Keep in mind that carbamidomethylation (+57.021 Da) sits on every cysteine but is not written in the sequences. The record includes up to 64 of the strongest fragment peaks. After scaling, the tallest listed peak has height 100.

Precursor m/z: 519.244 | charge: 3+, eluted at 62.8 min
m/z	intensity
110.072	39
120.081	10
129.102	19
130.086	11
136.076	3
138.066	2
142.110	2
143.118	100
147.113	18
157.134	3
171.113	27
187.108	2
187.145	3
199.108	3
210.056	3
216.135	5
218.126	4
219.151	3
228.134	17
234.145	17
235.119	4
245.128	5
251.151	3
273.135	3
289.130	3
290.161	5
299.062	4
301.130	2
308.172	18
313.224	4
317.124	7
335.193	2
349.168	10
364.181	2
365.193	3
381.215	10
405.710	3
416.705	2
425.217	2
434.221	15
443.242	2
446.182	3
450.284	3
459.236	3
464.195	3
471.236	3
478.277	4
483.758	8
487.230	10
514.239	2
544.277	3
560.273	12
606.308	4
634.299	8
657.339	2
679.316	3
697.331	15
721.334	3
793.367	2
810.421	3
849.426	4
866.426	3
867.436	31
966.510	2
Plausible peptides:
  HPFFPHDDIDTSK 0.99
Modified residues: none | Monoisotopic mass: 1554.7103 Da | Explained intensity: 24% | Cleavages seen: 5 of 12 | Precursor neutral mass: 1554.710 Da | Order not fixed by the main ion series: H1-P2, P5-D10
Ion assignments:
mz,ion
110.072,immonium H
120.081,immonium F
129.102,y1-H2O
130.086,y1-NH3
147.113,y1
216.135,y2-H2O
234.145,y2
235.119,b2
335.193,y3
364.181,b3-H2O
514.239,y9++

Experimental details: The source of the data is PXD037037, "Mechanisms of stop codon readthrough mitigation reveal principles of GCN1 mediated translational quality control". The study covers Caenorhabditis elegans and Homo sapiens. Proteins were cut into peptides with trypsin. The instrument in this experiment was Q Exactive HF; ions were fragmented by HCD.